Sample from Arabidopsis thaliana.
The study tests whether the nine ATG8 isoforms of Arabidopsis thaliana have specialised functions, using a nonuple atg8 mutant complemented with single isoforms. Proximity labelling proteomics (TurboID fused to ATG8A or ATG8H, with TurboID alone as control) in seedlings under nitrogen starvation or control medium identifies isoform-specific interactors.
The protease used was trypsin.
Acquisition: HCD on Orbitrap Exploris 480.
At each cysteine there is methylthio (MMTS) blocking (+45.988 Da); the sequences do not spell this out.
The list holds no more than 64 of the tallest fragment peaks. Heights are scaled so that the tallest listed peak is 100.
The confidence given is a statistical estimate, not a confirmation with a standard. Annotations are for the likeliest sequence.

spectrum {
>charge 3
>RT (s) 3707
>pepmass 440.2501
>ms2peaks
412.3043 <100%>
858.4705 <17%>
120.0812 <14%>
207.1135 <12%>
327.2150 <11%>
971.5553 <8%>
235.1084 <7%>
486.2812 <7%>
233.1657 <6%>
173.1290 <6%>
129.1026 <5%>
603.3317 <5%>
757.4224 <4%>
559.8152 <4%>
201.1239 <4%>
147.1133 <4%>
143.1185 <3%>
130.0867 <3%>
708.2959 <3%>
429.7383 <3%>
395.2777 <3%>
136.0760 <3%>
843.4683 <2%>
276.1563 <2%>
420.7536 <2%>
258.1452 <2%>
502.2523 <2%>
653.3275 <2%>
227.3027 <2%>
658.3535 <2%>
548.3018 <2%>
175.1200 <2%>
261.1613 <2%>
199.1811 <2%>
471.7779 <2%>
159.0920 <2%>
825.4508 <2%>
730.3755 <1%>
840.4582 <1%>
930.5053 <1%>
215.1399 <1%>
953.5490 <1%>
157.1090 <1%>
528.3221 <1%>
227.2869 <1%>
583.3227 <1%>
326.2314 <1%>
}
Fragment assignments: 858.4705 is y7 | 120.0812 is immonium F | 971.5553 is y8 | 486.2812 is y8(2+) | 173.1290 is a2 | 129.1026 is y1-H2O | 603.3317 is y10(2+) | 757.4224 is y6 | 559.8152 is y9(2+) | 201.1239 is b2 | 147.1133 is y1 | 130.0867 is y1-NH3 | 429.7383 is y7(2+) | 276.1563 is y2 | 258.1452 is y2-H2O | 502.2523 is y4 | 658.3535 is y5 | 840.4582 is y7-H2O | 953.5490 is y8-H2O
Possible identities:
#1 LSFLTVRPEEK [99%]
Mods: none | Formula: C60H99N15O18 | Precursor error: -0.6 ppm | Intensity explained: 35% | Bond coverage: 9 of 10